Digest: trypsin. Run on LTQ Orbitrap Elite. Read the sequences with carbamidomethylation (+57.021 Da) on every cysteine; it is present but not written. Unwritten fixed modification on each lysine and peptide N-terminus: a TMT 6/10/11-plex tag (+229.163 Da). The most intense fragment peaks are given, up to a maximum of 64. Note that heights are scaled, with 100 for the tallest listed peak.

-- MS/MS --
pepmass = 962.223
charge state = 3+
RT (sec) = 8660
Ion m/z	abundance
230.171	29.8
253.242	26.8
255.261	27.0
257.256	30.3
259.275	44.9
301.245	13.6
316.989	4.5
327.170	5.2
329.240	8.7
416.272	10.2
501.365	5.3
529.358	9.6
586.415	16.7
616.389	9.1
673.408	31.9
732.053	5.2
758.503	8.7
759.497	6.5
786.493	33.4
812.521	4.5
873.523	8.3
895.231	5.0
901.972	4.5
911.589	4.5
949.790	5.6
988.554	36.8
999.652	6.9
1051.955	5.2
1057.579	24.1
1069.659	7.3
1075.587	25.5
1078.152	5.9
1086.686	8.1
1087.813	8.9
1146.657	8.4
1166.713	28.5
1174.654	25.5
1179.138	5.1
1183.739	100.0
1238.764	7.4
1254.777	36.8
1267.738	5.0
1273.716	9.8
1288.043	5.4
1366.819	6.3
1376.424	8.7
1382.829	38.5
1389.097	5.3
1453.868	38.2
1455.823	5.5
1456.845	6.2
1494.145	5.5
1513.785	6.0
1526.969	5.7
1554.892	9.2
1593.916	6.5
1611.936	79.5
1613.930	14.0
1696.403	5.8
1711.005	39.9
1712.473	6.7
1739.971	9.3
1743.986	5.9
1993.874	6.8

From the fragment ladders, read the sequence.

The precursor, m/z 962.223 with charge state 3+, has neutral mass 2883.647 Da.

y series, C-terminal end first, starting from the mass of water plus a proton (19.018):
y ion 586.415: +567.397 = an open gap
y ion 999.652: +413.237 = an open gap
y ion 1086.686: +87.034 = S
y ion 1183.739: +97.053 = P
y ion 1254.777: +71.038 = A
y ion 1382.829: +128.052 = Q
y ion 1453.868: +71.039 = A
y ion 1611.936: +158.068 = a mass that would fit A + S, or G + T
y ion 1711.005: +99.069 = V
Last y ion to MH+: 1173.65 = an open gap

Stepping through the b ions from the N-terminus, beginning from a proton (1.007):
b1 329.240: +328.233 = V with the terminal +229.16
b2 416.272: +87.032 = S
b3 529.358: +113.086 = L/I
b4 616.389: +87.031 = S
b5 673.408: +57.019 = G
b6 786.493: +113.085 = L/I
b7 873.523: +87.030 = S
b8 988.554: +115.031 = D
b9 1075.587: +87.033 = S
b10 1174.654: +99.067 = V
b11 1273.716: +99.062 = V

Result: VSLSGLSDSVV[gap 158.068]AQAPS[gap 413.237][gap 567.397], incomplete where a mass is shown. Mass does not tell L from I, so L stands for either.

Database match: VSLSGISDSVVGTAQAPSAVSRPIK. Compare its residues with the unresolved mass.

GT weighs 158.069, for the gap of 158.068.
AVSR weighs 413.239, for the gap of 413.237.
PIK(tmt) weighs 567.395, for the gap of 567.397.
Whole peptide: calculated 2883.644 Da, measured 2883.647.

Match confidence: 99%
Fragment assignments: cleaved tag (230.171), a1 (301.245), b1 (329.240), b2 (416.272), a3 (501.365), b3 (529.358), y3 (586.415), b4 (616.389), b5 (673.408), a6 (758.503), b6 (786.493), y5-NH3 (812.521), b7 (873.523), y6-NH3 (911.589), b8 (988.554), y7 (999.652), b9-H2O (1057.579), y8-NH3 (1069.659), b9 (1075.587), y8 (1086.686), a10 (1146.657), y9-NH3 (1166.713), b10 (1174.654), y9 (1183.739), y10 (1254.777), b11 (1273.716), y11 (1382.829), y12 (1453.868), y14-H2O (1593.916), y14 (1611.936), y15 (1711.005)